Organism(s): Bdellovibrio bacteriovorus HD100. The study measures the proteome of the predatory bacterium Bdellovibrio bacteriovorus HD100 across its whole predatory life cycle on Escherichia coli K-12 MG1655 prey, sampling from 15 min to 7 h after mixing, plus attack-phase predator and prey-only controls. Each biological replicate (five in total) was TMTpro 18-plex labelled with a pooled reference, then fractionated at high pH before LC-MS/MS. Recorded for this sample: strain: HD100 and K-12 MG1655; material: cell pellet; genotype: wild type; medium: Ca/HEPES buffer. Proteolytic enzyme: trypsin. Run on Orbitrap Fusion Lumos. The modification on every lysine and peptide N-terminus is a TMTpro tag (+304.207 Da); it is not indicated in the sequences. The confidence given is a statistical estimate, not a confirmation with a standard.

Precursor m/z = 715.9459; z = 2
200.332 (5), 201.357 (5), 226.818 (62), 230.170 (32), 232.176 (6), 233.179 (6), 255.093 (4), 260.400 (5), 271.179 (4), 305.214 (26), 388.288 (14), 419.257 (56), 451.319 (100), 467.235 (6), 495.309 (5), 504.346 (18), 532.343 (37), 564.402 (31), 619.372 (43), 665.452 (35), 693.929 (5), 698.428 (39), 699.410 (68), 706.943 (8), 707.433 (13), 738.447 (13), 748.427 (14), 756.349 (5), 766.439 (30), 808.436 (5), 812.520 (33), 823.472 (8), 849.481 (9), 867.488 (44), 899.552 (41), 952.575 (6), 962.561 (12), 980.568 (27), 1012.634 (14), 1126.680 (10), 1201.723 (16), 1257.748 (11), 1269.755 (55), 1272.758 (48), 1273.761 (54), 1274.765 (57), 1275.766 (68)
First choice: NLSFTLK [confident, 99%]
Monoisotopic mass: 1429.8790 Da; Explained intensity: 50%; Organism: Bdellovibrio bacteriovorus; Measured neutral mass: 1429.877 Da
Interpreted peaks:
305.21  whole tag
419.26  b1
451.32  y1
504.35  a2
532.34  b2
564.40  y2
619.37  b3
665.45  y3
706.94  precursor-18^2
707.43  precursor-17^2
738.45  a4
748.43  b4-18
766.44  b4
812.52  y4
849.48  b5-18
867.49  b5
899.55  y5
952.58  a6
962.56  b6-18
980.57  b6
1012.63  y6